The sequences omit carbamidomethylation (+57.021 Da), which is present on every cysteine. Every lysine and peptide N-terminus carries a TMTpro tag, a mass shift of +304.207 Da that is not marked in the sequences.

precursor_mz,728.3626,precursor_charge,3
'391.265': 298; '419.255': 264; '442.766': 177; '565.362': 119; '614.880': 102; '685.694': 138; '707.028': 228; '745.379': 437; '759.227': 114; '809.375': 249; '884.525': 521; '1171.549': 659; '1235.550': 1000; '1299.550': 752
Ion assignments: 1235.550 -> b8-CH4SO; 1299.550 -> b8; 884.525 -> y4; 745.379 -> b4-CH4SO; 391.265 -> a1; 419.255 -> b1; 809.375 -> b4; 707.028 -> parent-CH4SO³⁺; 442.766 -> y4²⁺; 565.362 -> y2
Best candidate: NM[Oxidation]QDM[Oxidation]VEDYRNK
Chance of being right: 90%
Elemental formula: C78[13C]14H149N21[15N]4O31S2 | Mass error: +0.7 ppm | Bond coverage: 4 of 11 | Protein match: Keratin, type II cytoskeletal 1 (KRT1, P04264) | Position in protein: 258-269 | Species: Homo sapiens | Observed mass: 2182.066 Da | Stretches of unproven order: M2-D4, M5-D8, Y9-R10, N11-K12

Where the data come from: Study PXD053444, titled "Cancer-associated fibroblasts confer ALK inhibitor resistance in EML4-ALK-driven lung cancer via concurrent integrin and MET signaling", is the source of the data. The specimen is from Homo sapiens. The sample: run type: fraction series; extract: whole proteome (no phospho-enrichment); tmt channels: vehicle (DMSO) or ALK inhibitor (AL1), monoculture or coculture with fibroblasts, 4 replicates each; fraction: 08. The protein sample was treated with trypsin for digestion. Analysis was carried out on Q Exactive.